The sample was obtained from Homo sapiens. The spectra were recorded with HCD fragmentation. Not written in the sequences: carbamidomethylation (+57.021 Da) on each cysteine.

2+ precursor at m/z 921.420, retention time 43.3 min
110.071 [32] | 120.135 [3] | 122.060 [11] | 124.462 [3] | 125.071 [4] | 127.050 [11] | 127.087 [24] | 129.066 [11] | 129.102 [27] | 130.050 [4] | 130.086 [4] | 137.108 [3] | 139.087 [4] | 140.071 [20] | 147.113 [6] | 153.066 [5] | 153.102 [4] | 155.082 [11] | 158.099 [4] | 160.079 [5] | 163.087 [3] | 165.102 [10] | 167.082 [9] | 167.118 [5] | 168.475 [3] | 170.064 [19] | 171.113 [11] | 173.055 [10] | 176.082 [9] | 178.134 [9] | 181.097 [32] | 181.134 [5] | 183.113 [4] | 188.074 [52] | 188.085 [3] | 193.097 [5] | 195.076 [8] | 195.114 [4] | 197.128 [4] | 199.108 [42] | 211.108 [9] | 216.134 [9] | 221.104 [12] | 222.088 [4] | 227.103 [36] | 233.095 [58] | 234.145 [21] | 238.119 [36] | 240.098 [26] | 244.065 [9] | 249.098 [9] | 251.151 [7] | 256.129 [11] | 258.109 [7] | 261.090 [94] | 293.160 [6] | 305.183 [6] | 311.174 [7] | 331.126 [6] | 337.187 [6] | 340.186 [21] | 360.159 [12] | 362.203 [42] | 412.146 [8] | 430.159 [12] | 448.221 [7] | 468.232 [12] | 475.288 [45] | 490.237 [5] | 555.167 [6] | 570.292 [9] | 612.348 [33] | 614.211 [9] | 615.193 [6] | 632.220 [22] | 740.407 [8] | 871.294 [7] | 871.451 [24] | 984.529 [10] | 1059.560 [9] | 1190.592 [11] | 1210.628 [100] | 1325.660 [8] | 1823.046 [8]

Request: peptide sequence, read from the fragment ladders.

The precursor has m/z 921.420 and charge 2+, which gives a neutral mass of 1840.825 Da.

From the C-terminus, the y series, with water plus one proton (19.018) as its origin:
y1 147.113: +128.095 = K
y2 234.145: +87.032 = S
y3 305.183: +71.038 = A
y4 362.203: +57.020 = G
y5 475.288: +113.085 = L/I
y6 612.348: +137.060 = H
y7 740.407: +128.059 = Q
y8 871.451: +131.044 = M
y9 984.529: +113.078 = L/I
y11 1210.628: +226.099 = a gap that may be E + P (this step gives no order)
y12 1325.660: +115.032 = D
End of the y ladder to MH+: 516.17 = a gap, not read here

b series, read from the N-terminus, starting from a proton (1.007):
b2 173.055: +172.048 = a gap that may be D + G (this step gives no order)
b4 430.159: +257.104 = a gap that may be A + W, or E + Q (this step gives no order)
b6 632.220: +202.061 = a gap that may be A + M, or D + S (this step gives no order)

b 430.159 plus y 1325.660 differs from the neutral mass plus two protons by 87.02 = S

Partial sequence: [172.048][257.104]SD[226.099]LMQHLGASK. Read L as L or I.

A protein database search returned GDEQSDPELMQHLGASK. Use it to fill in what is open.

172.048: GD, 172.048 by calculation
257.104: EQ, 257.101 by calculation
226.099: PE, 226.095 by calculation
Calculated mass 1840.826 Da; observed 1840.825 Da.

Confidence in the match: 99%
Identified fragments: y11 at 1210.628 | y5 at 475.288 | y4 at 362.203 | y6 at 612.348 | immonium H at 110.071 | y1-H2O at 129.102 | y8 at 871.451 | b6 at 632.220 | y2 at 234.145 | int. PEL at 340.186 | b4 at 430.159 | y9 at 984.529 | b2 at 173.055 | b6-H2O at 614.211 | y2-H2O at 216.134 | y12 at 1325.660 | b4-H2O at 412.146 | y7 at 740.407 | y1 at 147.113 | b6-NH3 at 615.193 | y3 at 305.183 | int. QSD at 331.126 | y1-NH3 at 130.086